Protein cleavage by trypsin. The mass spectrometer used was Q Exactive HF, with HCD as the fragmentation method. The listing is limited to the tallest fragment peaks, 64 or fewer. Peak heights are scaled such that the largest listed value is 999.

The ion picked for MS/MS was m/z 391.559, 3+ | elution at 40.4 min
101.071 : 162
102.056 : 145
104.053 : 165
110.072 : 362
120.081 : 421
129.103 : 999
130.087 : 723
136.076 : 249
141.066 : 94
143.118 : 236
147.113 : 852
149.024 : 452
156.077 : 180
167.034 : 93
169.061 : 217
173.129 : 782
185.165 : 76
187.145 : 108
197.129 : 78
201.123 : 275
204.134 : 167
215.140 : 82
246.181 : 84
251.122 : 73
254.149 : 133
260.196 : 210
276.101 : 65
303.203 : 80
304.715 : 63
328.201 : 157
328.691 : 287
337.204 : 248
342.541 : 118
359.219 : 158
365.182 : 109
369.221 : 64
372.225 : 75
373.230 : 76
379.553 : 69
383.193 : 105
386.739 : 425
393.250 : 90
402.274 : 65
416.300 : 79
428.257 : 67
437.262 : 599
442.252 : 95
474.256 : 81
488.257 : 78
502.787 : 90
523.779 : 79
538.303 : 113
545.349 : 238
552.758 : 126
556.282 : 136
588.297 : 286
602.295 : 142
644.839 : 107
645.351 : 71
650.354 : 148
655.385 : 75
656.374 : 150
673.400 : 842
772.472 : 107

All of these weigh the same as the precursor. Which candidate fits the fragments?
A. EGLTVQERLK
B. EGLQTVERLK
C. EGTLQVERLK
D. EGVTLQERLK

A. b and y ions that find a matching peak: 8 for A, 6 for B, 6 for C and 6 for D.

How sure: 99%
Identified fragments:
Q immonium 101.071
a1 102.056
y1-H2O 129.103
y1-NH3 130.087
y1 147.113
b2-H2O 169.061
TV-CO internal 173.129
LT-CO internal 187.145
LT-H2O internal 197.129
TV internal 201.123
LT internal 215.140
y2 260.196
y5-H2O²⁺ 328.201
y5-NH3²⁺ 328.691
y5²⁺ 337.204
b4-H2O 383.193
y6²⁺ 386.739
y3 416.300
y7-H2O²⁺ 428.257
y7²⁺ 437.262
y5-H2O 655.385
y5-NH3 656.374
y5 673.400
y6 772.472